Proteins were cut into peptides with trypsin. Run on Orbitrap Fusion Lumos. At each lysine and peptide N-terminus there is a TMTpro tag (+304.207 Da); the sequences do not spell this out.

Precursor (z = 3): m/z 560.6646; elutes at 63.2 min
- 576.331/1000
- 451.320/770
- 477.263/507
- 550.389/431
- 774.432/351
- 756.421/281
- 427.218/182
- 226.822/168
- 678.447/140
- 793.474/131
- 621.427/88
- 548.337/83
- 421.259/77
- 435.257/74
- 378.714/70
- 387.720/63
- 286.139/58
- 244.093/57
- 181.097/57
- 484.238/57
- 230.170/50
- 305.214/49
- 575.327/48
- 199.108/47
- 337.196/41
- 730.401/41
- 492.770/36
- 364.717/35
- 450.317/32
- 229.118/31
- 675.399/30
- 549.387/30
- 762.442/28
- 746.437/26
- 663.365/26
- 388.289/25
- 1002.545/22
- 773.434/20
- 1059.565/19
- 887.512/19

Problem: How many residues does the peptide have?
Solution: The peptide is 11 residues long.

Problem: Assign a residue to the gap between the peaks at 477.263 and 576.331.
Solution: A gap of 99.068 fits valine (V), residue mass 99.068.

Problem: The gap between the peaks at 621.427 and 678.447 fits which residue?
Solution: The peaks are 57.020 apart, matching glycine (G) with residue mass 57.021.

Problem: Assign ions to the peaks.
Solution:
* 451.320 = y1 +K
* 550.389 = y2 +V
* 621.427 = y3 +A
* 678.447 = y4 +G
* 793.474 = y5 +D
* 477.263 = b2 +GD
* 576.331 = b3 +V
* 774.432 = b5 +PT
* 887.512 = b6 +L
* 1002.545 = b7 +D
* 1059.565 = b8 +G
* 756.421 = b5-18
* 548.337 = a3
* 746.437 = a5
* 181.097 = internal PT-18
* 199.108 = internal PT
* 229.118 = internal LD
* 244.093 = internal DGA
* 286.139 = internal LDG
* 427.218 = internal PTLD
* 484.238 = internal PTLDG
* 305.214 = tag ion

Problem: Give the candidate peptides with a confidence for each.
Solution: GDVPTLDGAVK (confidence 0.99)

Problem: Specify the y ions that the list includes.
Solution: y1, y2, y3, y4 and y5.